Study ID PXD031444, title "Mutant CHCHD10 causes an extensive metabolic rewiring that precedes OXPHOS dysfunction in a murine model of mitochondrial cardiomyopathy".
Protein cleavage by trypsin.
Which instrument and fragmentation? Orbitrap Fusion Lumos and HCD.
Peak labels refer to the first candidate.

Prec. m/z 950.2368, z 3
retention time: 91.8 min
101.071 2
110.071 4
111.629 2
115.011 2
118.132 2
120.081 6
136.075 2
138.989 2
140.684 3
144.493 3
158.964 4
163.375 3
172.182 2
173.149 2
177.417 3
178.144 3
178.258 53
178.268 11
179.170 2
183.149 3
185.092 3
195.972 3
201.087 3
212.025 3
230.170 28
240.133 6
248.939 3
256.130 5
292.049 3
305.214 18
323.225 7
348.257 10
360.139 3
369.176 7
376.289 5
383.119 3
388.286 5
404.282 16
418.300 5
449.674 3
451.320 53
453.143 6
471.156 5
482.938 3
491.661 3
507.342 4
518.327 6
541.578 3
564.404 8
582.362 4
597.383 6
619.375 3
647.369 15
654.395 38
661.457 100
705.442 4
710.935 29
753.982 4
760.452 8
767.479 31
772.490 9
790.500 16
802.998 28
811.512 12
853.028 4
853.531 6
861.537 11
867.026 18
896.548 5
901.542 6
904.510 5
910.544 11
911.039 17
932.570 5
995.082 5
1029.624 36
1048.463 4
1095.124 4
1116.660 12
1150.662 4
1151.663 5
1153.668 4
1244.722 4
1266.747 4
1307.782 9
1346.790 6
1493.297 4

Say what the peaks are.
451.320 is y1, 564.404 is y2, 661.457 is y3, 790.500 is y4, 861.537 is y5, 932.570 is y6, 1029.624 is y7, 1116.660 is y8, 1244.722 is y9, 404.282 is b1, 518.327 is b2, 647.369 is b3, 760.452 is b4, 1307.782 is b6, 654.395 is b6++, 710.935 is b7++, 767.479 is b8++, 802.998 is b9++, 867.026 is b10++, 910.544 is b11++, 772.490 is y4-H2O, 901.542 is b11-H2O++, 376.289 is a1, 619.375 is a3, 185.092 is internal SP, 201.087 is internal AE, 240.133 is internal PAA, 256.130 is internal SPA, 369.176 is internal PAAE, 101.071 is Q immonium, 305.214 is cleaved tag, 911.039 is b11++ isotope

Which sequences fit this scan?
[TMTpro]-VNEIK[TMTpro]DILAQSPAAEPLK[TMTpro] (prob. 0.99)

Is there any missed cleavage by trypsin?
Uncut after K5; total 1.

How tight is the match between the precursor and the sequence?
The calculated m/z equals 950.2370; accordingly, the error equals -0.2 ppm.